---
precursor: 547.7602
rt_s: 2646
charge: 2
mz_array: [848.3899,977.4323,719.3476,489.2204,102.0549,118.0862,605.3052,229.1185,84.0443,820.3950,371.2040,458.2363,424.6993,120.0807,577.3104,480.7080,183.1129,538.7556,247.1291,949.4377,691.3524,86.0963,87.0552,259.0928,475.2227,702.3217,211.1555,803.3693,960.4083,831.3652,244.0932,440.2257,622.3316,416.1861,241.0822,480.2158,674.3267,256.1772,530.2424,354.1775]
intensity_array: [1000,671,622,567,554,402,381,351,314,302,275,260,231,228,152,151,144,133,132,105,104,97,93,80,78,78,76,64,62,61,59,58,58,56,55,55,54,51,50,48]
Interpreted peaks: y1 at 118.0862; y2 at 247.1291; b2 at 256.1772; b3 at 371.2040; b4 at 458.2363; b5 at 605.3052; b6 at 719.3476; b7 at 848.3899; b7++ at 424.6993; b8 at 977.4323; b8++ at 489.2204; y2-H2O at 229.1185; b3-NH3 at 354.1775; b4-H2O at 440.2257; b6-NH3 at 702.3217; b7-NH3 at 831.3652; b7-NH3++ at 416.1861; b8-NH3 at 960.4083; b8-H2O++ at 480.2158; b8-NH3++ at 480.7080; a5 at 577.3104; a6 at 691.3524; a7 at 820.3950; a8 at 949.4377; precursor-H2O++ at 538.7556; EE-H2O internal at 241.0822; NE internal at 244.0932; EE internal at 259.0928; immonium E-H2O at 84.0443; immonium N at 87.0552; immonium E at 102.0549; immonium F at 120.0807
Suggested sequence: RVDSFNEEV 0.99
PTMs: none; Chemical formula: C46H71N13O18; Theoretical neutral mass: 1093.5040 Da; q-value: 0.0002; Order not fixed by the main ion series: R1-V2

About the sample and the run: The sample was sourced from Homo sapiens. Sample details: run type: fraction series; strain: SK-N-MC expressing HLA-A*02:01; material: cells; health: Ewing sarcoma; treatment: interferon gamma; dose: 100 IU/mL; time: 24 h; extract: HLA class I peptides (bb7.2 immunoprecipitation); fraction: 4. The experiment did not involve protease digestion of the sample. Instrument: Orbitrap Fusion (fragmentation by HCD).